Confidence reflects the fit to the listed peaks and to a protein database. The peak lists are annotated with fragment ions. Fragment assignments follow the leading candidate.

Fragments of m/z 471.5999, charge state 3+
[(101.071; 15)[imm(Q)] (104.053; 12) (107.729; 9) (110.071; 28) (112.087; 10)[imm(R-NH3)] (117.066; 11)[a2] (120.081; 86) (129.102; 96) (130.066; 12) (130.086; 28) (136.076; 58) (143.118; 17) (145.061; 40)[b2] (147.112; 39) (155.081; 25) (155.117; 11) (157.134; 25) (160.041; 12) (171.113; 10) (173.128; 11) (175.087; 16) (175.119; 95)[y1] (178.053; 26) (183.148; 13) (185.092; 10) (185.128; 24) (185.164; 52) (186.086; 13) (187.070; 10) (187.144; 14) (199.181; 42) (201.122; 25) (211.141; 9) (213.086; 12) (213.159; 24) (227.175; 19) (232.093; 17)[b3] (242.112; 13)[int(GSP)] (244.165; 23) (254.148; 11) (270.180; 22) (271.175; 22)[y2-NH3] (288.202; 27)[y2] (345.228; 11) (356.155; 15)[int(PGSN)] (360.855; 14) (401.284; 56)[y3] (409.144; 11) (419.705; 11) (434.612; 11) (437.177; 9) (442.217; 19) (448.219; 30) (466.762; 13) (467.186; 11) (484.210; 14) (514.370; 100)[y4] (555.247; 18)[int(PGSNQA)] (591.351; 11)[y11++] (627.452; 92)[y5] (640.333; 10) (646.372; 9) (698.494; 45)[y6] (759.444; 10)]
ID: SGSPGSNQALLLLR
Confidence: 99%
Elemental formula: C60H105N19O20
Calculated mass: 1411.7783 Da
Bond coverage: 8 of 13
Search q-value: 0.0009
Protein match: Leucine-rich PPR motif-containing protein, mitochondrial (Lrpprc, Q5SGE0)
Taxon: Rattus norvegicus

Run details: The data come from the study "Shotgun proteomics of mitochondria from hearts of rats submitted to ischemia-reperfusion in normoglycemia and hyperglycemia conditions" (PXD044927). Derived from Rattus norvegicus. Study of how hyperglycemia affects heart sensitivity to ischemia-reperfusion. Isolated rat hearts were perfused ex vivo with normoglycemic or hyperglycemic Krebs-Henseleit buffer and submitted to ischemia-reperfusion, and cardiac mitochondria were analysed by label-free shotgun proteomics. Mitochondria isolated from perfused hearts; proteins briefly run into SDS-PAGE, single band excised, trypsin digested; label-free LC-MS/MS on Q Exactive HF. Conditions of this sample: material: cardiac mitochondria; treatment: ex vivo ischemia-reperfusion; medium: hyperglycemic Krebs-Henseleit buffer. The protein sample was treated with trypsin for digestion. Instrument used: Q Exactive HF.